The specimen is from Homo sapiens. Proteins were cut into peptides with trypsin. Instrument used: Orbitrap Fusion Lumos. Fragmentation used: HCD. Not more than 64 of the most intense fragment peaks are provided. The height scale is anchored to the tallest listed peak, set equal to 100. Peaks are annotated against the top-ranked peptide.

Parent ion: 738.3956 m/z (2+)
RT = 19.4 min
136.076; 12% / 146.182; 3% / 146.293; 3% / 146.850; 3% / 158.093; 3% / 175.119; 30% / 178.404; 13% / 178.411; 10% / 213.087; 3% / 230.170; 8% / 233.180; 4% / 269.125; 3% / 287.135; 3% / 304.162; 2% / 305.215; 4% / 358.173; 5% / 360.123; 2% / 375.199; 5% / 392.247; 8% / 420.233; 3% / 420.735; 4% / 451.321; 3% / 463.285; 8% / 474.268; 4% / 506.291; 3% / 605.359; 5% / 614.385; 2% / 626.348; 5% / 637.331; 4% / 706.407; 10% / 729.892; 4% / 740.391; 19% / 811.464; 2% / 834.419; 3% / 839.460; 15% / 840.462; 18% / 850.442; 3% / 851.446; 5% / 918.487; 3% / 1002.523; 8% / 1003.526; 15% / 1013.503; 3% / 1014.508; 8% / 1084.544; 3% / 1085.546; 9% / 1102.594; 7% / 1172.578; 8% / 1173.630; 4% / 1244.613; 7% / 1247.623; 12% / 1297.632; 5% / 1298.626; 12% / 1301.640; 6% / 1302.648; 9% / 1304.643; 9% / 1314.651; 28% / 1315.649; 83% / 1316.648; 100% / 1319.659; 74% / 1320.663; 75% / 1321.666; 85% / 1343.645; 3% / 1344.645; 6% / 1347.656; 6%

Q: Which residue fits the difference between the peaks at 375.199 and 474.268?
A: Gap: 99.069 | Match: valine (V) | Residue mass: 99.068

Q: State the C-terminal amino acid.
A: Arginine, symbol R.

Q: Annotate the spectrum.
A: 175.119 y1, 304.162 y2, 375.199 y3, 474.268 y4, 637.331 y5, 850.442 y7, 1013.503 y8, 1084.544 y9, 392.247 b1, 463.285 b2, 626.348 b3, 740.391 b4, 839.460 b5, 1002.523 b6, 158.093 y1-17, 287.135 y2-17, 358.173 y3-17, 811.464 a5, 136.076 Y immonium, 305.215 cleaved tag

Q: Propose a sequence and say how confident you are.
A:
1. [TMTpro]-SAYNVYVAER [firm]

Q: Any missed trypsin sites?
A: No missed sites.

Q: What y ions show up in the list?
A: y1, y2, y3, y4, y5, y7, y8 and y9.

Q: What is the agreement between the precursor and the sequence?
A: With a calculated m/z of 738.3943, the error comes to +1.7 ppm.

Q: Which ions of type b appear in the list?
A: b1, b2, b3, b4, b5 and b6.